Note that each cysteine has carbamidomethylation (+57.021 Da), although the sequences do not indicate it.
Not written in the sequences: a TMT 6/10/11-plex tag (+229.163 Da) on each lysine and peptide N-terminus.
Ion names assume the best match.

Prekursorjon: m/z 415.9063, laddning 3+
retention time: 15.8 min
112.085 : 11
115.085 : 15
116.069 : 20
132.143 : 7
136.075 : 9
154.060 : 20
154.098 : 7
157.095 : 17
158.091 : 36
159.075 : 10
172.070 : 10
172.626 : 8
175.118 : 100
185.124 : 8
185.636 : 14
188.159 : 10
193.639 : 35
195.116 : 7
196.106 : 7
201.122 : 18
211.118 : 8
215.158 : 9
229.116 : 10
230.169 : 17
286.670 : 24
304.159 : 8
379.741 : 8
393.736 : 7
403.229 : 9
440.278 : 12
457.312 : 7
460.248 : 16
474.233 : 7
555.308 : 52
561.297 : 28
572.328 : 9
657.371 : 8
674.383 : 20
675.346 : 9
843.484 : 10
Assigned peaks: 175.12: y1; 555.31: b3-NH3; 158.09: y1-NH3; 193.64: b1^2; 561.30: y5; 286.67: b3^2; 674.38: y6; 201.12: int(DI-CO); 230.17: whole tag; 157.10: int(GV); 460.25: y4; 440.28: b2-NH3; 843.48: b6; 229.12: int(DI); 159.08: int(TG); 572.33: b3; 403.23: y3; 304.16: y2; 393.74: b5^2; 457.31: b2
Candidate peptides:
- RADITGVER - 99%
Matched intensity: 69%; Backbone bonds with an ion: 8 of 8; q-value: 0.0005; Neutral mass: 1244.697 Da

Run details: Sample details: organism: Haematococcus pluvialis; material: extracellular vesicles from culture medium; treatment: high light (350 µmol/m2/s) and sodium acetate (45 mM) stress; extract: exosome protein extraction kit, tryptic peptides; method: TMT labelling, HPLC fractionation, LC-MS/MS. The proteins had been digested by trypsin.